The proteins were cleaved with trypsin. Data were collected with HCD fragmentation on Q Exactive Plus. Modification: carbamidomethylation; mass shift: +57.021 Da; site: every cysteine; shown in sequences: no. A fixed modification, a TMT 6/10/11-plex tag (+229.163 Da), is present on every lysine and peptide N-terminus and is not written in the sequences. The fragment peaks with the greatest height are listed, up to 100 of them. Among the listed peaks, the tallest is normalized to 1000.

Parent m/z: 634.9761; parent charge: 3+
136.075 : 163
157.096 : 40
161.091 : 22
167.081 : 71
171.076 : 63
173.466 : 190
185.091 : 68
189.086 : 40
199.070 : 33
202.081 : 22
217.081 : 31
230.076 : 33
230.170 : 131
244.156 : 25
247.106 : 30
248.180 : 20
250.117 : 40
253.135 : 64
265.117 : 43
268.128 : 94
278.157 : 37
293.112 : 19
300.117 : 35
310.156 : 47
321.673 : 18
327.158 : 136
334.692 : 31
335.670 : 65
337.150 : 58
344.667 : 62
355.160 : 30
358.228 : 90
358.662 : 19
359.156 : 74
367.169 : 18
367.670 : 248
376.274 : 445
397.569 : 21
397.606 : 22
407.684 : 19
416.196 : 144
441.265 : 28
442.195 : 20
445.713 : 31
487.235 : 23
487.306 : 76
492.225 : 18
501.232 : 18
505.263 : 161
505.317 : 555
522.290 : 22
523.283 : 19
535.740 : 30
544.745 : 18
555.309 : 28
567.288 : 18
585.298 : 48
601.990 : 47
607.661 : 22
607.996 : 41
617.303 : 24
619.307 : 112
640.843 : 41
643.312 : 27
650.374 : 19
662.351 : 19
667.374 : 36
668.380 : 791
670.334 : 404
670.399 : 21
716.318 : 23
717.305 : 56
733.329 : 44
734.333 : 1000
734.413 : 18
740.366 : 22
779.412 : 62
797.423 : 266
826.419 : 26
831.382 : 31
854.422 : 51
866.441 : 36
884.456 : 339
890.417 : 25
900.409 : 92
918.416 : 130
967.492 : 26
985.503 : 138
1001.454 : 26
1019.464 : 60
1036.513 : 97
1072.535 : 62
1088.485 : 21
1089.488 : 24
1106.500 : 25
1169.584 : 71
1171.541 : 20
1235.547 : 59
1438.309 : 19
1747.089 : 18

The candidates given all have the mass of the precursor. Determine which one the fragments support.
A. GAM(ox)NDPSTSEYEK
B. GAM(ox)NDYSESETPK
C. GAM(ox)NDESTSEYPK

GAM(ox)NDPSTSEYEK (A).

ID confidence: 99%
Explained peaks: 734.333 b5, 668.380 y3, 505.317 y2, 376.274 y1, 670.334 b5-CH4SO, 884.456 y5, 797.423 y4, 136.075 immonium Y, 505.263 b3, 985.503 y6, 230.170 tag ion, 918.416 b7, 619.307 b4, 900.409 b7-H2O, 358.228 b2, 487.306 y2-H2O, 1169.584 y8, 167.081 int PS-H2O, 185.091 int PS, 171.076 int ST-H2O, 1072.535 y7, 779.412 y4-H2O, 1019.464 b8, 1235.547 b10, 717.305 b5-NH3, 854.422 b7-CH4SO, 585.298 y8^2+, 265.117 int EY-CO, 157.096 int PS-CO, 189.086 int ST, 866.441 y5-H2O, 300.117 int DPS, 199.070 int SE-H2O, 230.076 int ND, 334.692 y3^2+, 217.081 int SE, 831.382 b6, 555.309 b4-CH4SO, 441.265 b3-CH4SO, 967.492 y6-H2O, 1001.454 b8-H2O, 1106.500 b9, 244.156 y2-H2O^2+, 890.417 a7, 1089.488 b9-H2O isotope, 716.318 b5-H2O, 161.091 int ST-CO, 202.081 int ND-CO, 1088.485 b9-H2O, 1171.541 b10-CH4SO, 650.374 y3-H2O, 293.112 int EY